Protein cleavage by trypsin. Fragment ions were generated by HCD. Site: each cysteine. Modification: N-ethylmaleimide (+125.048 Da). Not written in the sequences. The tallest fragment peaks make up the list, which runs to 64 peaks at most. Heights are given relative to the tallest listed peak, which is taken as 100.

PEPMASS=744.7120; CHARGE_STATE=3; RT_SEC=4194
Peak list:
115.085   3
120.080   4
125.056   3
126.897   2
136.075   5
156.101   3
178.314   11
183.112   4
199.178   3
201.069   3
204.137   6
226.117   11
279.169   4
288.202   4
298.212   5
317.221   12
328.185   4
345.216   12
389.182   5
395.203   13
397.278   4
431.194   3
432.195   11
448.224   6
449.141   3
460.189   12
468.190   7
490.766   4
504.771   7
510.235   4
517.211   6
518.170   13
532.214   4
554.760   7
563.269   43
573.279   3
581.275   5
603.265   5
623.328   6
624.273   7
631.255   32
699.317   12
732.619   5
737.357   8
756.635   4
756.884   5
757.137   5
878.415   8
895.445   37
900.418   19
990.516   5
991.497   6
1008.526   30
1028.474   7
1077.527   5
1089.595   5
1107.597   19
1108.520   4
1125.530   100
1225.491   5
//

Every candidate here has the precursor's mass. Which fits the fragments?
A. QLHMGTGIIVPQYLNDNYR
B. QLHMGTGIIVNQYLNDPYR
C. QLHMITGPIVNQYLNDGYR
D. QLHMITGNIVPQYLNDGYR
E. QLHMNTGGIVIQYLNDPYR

Option D. Matched b and y ion counts: 0 for A, 0 for B, 7 for C, 14 for D and 0 for E.

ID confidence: 0.99
Peaks accounted for: 136.075 -> imm. Y, 226.117 -> internal-PQ, 389.182 -> internal-PQY, 395.203 -> y3, 448.224 -> b8++, 504.771 -> b9++, 510.235 -> y4, 554.760 -> y9-NH3++, 563.269 -> y9++, 623.328 -> b5, 624.273 -> y5, 737.357 -> y6, 878.415 -> b8-NH3, 895.445 -> b8, 900.418 -> y7, 990.516 -> b9-H2O, 991.497 -> b9-NH3, 1008.526 -> b9, 1028.474 -> y8, 1089.595 -> b10-H2O, 1107.597 -> b10, 1125.530 -> y9